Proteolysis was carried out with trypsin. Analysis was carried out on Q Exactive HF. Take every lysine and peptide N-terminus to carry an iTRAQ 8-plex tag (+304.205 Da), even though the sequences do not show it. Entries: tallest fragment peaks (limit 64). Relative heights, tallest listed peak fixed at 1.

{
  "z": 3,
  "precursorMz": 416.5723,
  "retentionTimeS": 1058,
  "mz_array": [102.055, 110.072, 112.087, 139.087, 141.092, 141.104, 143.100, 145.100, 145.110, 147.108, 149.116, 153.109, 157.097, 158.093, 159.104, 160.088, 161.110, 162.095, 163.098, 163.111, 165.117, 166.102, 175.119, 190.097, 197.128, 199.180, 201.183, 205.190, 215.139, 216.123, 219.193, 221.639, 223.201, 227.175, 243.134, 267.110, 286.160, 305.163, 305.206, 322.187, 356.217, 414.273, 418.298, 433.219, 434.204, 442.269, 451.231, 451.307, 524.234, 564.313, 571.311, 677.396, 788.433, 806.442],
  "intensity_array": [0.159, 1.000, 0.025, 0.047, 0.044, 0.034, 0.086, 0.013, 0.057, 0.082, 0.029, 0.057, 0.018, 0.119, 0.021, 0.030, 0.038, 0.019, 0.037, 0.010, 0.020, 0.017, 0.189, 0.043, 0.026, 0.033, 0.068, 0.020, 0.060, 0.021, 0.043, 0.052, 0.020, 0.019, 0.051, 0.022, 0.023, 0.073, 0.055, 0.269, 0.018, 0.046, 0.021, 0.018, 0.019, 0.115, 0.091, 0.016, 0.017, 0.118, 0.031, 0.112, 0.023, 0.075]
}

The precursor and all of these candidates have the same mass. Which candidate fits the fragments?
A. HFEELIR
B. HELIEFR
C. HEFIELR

B

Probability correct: 0.99
Ion assignments: 110.072 (imm H) | 322.187 (y(2)) | 175.119 (y(1)) | 102.055 (imm E) | 158.093 (y(1)-NH3) | 564.313 (y(4)) | 442.269 (b(1)) | 677.396 (y(5)) | 451.231 (y(3)) | 806.442 (y(6)) | 305.163 (y(2)-NH3) | 215.139 (internal-EL-CO) | 221.639 (b(1)²⁺) | 243.134 (internal-EL) | 414.273 (a(1)) | 199.180 (internal-LI-CO) | 571.311 (b(2)) | 112.087 (imm R-NH3) | 286.160 (b(2)²⁺) | 788.433 (y(6)-H2O) | 227.175 (internal-LI) | 434.204 (y(3)-NH3) | 356.217 (internal-ELI) | 433.219 (y(3)-H2O)